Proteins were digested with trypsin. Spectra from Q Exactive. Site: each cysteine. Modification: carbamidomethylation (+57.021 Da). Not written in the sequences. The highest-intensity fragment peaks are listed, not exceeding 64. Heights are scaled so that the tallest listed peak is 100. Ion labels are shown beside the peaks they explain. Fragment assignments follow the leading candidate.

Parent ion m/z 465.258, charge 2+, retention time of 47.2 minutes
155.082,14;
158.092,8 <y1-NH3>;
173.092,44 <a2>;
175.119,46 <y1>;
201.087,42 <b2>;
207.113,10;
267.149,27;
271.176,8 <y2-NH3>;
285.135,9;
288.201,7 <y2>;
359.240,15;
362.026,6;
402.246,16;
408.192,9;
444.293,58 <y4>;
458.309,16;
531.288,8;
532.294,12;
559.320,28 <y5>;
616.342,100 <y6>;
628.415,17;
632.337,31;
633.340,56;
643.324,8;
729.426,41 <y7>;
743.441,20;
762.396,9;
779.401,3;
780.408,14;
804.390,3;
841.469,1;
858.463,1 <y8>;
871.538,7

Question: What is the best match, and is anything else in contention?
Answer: AEIGN(deam)GVLR
Posterior probability: 0.99
Also possible: nothing close